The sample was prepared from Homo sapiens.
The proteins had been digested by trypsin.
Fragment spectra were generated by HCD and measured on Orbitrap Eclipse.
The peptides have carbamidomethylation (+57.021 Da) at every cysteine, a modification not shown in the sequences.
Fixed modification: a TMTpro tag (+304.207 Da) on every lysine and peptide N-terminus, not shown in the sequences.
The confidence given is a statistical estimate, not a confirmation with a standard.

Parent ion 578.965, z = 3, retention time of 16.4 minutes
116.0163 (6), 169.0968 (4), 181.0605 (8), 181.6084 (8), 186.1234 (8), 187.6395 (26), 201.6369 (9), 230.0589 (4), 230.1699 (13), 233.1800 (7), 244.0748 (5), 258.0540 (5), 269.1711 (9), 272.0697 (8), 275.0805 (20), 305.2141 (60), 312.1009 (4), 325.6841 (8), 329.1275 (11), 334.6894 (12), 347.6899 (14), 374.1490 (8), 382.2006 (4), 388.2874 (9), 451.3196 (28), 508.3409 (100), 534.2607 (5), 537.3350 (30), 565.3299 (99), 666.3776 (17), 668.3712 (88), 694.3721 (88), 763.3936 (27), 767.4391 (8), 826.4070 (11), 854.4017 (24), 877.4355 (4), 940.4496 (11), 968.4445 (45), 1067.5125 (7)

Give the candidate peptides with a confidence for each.
PYECNVCGK (99%)

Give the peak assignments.
y1: 451.3196
y2: 508.3409
y3: 668.3712
y3^2+: 334.6894
y4: 767.4391
b2: 565.3299
b3: 694.3721
b4: 854.4017
b5: 968.4445
b6: 1067.5125
a2: 537.3350
a3: 666.3776
a4: 826.4070
a5: 940.4496
int. CN: 275.0805
int. CNV: 374.1490
cleaved tag: 305.2141

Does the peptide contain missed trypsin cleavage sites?
No, none.

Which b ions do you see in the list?
b2, b3, b4, b5 and b6.

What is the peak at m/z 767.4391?
The ion at m/z 767.4391 is y4, corresponding to the last 4 residues (VCGK), charge 1+.